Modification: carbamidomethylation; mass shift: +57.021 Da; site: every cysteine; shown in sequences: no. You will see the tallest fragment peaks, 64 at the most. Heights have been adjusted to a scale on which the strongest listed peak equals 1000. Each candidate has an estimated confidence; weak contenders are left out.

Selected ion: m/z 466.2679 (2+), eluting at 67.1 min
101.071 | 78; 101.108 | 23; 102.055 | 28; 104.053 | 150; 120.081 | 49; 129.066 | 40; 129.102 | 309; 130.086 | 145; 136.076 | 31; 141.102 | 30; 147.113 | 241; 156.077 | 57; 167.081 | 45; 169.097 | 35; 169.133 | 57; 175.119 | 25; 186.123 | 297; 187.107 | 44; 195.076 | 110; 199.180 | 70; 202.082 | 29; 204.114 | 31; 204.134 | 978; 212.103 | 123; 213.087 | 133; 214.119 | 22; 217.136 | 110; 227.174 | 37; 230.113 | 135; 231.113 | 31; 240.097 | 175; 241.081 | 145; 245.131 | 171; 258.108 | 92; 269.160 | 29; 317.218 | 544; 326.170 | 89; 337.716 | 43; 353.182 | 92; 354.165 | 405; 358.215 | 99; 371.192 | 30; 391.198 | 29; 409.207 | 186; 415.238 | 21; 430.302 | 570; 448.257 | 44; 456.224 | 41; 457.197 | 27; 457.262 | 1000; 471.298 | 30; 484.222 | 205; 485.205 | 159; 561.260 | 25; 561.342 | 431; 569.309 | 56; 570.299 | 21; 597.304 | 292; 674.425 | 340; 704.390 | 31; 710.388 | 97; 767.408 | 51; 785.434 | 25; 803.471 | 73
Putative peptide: QELMLLGK, 0.99
Modifications: none | Molecular formula: C41H74N10O12S | Monoisotopic mass: 930.5208 Da | Error: +0.4 ppm | Cleavages seen: 7 of 7 | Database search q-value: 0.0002 | Protein match: VDE lipocalin domain-containing protein (AXG93_2024s1050, A0A176VKS1) | Protein positions: 453-460 | Species: Marchantia polymorpha | Measured neutral mass: 930.521 Da
Interpreted peaks:
| m/z | ion |
|---|---|
| 147.113 | y1 |
| 204.134 | y2 |
| 317.218 | y3 |
| 430.302 | y4 |
| 561.342 | y5 |
| 674.425 | y6 |
| 337.716 | y6(2+) |
| 803.471 | y7 |
| 258.108 | b2 |
| 371.192 | b3 |
| 129.102 | y1-H2O |
| 130.086 | y1-NH3 |
| 186.123 | y2-H2O |
| 187.107 | y2-NH3 |
| 240.097 | b2-H2O |
| 241.081 | b2-NH3 |
| 353.182 | b3-H2O |
| 354.165 | b3-NH3 |
| 484.222 | b4-H2O |
| 485.205 | b4-NH3 |
| 597.304 | b5-H2O |
| 710.388 | b6-H2O |
| 767.408 | b7-H2O |
| 101.071 | a1 |
| 230.113 | a2 |
| 457.262 | parent-H2O(2+) |
| 199.180 | internal LL-CO |
| 217.136 | internal LM-CO |
| 227.174 | internal LL |
| 245.131 | internal LM |
| 358.215 | internal LML |
| 415.238 | internal MLLG |
| 471.298 | internal LMLL |
| 101.108 | immonium K |
| 102.055 | immonium E |
| 104.053 | immonium M |

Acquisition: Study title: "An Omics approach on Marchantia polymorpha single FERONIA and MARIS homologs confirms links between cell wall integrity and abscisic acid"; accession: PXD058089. The sample under study is from Marchantia polymorpha. Conditions of this sample: run type: fraction series; material: thallus with rhizoids; pooled conditions: Tak-1, Tak-2, Mpfer-1, Mpmri-1; extract: strong cation exchange fractionation; fraction: SCX fraction 6. The proteins underwent trypsin digestion. Data were collected with HCD fragmentation on Q Exactive Plus.